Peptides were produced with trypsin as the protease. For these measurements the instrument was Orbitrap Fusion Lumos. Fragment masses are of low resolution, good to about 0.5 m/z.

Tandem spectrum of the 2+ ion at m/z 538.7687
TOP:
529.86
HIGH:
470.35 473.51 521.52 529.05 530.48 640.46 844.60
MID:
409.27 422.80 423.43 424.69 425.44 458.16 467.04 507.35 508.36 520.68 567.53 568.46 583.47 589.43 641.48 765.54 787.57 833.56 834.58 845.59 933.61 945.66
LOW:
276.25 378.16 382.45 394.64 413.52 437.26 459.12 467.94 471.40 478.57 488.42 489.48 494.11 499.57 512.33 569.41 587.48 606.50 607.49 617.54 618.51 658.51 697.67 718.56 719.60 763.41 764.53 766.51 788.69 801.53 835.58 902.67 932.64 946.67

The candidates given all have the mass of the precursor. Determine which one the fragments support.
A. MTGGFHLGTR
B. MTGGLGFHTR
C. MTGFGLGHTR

It is C, MTGFGLGHTR. Matched b and y ions stand at 11 for A, 11 for B and 16 for C.

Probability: 99%
Annotated peaks:
276.25 y2
409.27 a4
413.52 y3
422.80 y8++
437.26 b4
470.35 y4
471.40 y4 isotope
473.51 y9++
529.86 parent-H2O++
583.47 y5
589.43 b6-H2O
640.46 y6
641.48 y6 isotope
787.57 y7
788.69 y7 isotope
801.53 b8
844.60 y8
845.59 y8 isotope
902.67 b9
945.66 y9
946.67 y9 isotope